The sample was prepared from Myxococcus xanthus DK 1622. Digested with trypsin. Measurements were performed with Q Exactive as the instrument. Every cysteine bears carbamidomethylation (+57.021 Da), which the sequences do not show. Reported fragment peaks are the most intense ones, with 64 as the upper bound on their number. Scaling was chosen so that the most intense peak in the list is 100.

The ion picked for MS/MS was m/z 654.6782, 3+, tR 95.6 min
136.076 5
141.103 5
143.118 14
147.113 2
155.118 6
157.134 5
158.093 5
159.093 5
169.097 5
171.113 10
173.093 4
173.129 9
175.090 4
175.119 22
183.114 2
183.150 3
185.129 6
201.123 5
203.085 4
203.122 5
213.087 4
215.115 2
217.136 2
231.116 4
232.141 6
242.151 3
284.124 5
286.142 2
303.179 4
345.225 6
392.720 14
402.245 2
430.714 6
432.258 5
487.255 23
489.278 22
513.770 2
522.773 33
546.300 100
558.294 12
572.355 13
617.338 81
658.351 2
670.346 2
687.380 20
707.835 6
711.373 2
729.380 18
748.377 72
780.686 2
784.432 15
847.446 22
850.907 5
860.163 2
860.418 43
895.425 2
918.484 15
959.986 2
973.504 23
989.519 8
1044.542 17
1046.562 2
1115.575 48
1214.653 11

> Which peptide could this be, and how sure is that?
1. KLDAETAMLAAVMAGGSLGR	99%

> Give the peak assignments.
y1 +R	175.119
y2 +G	232.141
y3 +L	345.225
y4 +S	432.258
y5 +G	489.278
y6 +G	546.300
y7 +A	617.338
y8 +M	748.377
y9 +V	847.446
y10 +A	918.484
y11 +A	989.519
b7	729.380
b8 +M	860.418
b8^2+	430.714
b9 +L	973.504
b9^2+	487.255
b10 +A	1044.542
b10^2+	522.773
b11 +A	1115.575
b11^2+	558.294
b12 +V	1214.653
y1-17	158.093
y2-17	215.115
b7-18	711.373
b10-18^2+	513.770
internal-AV-28	143.118
internal-LA-28	157.134
internal-AV	171.113
internal-TA	173.093
internal-SL-28	173.129
internal-AM-28	175.090
internal-SL-18	183.114
internal-LA	185.129
internal-SL	201.123
internal-AM	203.085
internal-VM-28	203.122
internal-VM	231.116
internal-AAV	242.151

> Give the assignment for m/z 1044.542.
mz=1044.542; ion=b10; description=the first 10 residues (KLDAETAMLA), charge 1+